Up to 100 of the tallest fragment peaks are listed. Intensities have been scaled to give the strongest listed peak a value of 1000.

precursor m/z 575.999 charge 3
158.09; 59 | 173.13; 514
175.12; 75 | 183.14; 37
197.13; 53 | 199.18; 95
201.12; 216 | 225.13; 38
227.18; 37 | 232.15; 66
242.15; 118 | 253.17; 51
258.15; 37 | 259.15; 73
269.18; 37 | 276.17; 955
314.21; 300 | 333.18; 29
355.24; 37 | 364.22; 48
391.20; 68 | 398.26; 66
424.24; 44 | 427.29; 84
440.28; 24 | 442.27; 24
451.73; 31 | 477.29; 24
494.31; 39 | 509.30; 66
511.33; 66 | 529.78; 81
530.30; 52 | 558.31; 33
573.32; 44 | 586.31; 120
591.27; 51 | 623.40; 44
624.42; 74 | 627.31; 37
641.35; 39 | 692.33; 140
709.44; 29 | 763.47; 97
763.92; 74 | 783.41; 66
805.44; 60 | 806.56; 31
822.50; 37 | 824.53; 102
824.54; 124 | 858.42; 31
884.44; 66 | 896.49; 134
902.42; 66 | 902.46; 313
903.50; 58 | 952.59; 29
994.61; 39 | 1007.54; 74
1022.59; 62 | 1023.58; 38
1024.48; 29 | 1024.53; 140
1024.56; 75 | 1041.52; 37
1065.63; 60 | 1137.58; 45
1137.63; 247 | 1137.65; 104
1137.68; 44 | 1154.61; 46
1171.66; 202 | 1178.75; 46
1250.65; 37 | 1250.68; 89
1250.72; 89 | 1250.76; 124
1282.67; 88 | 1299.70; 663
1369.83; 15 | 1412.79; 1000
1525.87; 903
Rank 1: SLILQLRPLTAEDTR
Match probability: 0.99
Modified residues: none
Elemental formula: C75H132N22O24
Calculated monoisotopic mass: 1724.9785 Da
Bonds covered: 11 of 14
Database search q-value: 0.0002
Order taken from the database: S1-L2, P8-L9, A11-E12
Labelled peaks:
  158.09 y1-NH3
  173.13 a2
  175.12 y1
  199.18 internal-LI-CO
  201.12 b2
  227.18 internal-LI
  242.15 internal-LQ
  258.15 y2-H2O
  276.17 y2
  314.21 b3
  355.24 internal-ILQ
  391.20 y3
  427.29 b4
  451.73 y8++
  509.30 y13+++
  529.78 y9++
  586.31 y10++
  591.27 y5
  641.35 y11-H2O++
  692.33 y6
  824.53 b7
  884.44 y8-H2O
  902.46 y8
  1041.52 y9-NH3
  1154.61 y10-NH3
  1171.66 y10
  1282.67 y11-NH3
  1299.70 y11
  1412.79 y12
  1525.87 y13

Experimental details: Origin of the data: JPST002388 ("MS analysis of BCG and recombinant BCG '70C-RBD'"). The sample: organism: Mycobacterium bovis BCG; medium: Sauton medium; extract: SDS-PAGE gel band, in-gel trypsin digest. Enzyme: trypsin. Analysis was carried out on TripleTOF 5600.